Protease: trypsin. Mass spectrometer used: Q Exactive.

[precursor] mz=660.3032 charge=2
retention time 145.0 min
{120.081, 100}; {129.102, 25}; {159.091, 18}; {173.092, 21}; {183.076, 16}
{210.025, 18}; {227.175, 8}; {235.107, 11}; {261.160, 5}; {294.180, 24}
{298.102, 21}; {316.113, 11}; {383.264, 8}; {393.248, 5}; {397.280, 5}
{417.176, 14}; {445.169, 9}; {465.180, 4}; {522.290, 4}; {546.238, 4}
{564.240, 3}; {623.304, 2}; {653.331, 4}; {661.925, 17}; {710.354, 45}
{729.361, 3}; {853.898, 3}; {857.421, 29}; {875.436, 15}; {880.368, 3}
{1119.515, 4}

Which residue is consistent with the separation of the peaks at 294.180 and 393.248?
Peak-to-peak difference 99.068; matches valine (V), residue mass 99.068.

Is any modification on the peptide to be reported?
No modification to report.

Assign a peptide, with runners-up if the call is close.
EADFFGMEVFK, almost certain, 99%

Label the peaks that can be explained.
294.180 is y_2, 393.248 is y_3, 522.290 is y_4, 653.331 is y_5, 710.354 is y_6, 857.421 is y_7, 1119.515 is y_9, 316.113 is b_3, 129.102 is y_1-18, 183.076 is b_2-18, 298.102 is b_3-18, 445.169 is b_4-18, 173.092 is a_2, 417.176 is internal GMEV, 465.180 is internal FGME, 120.081 is imm(F)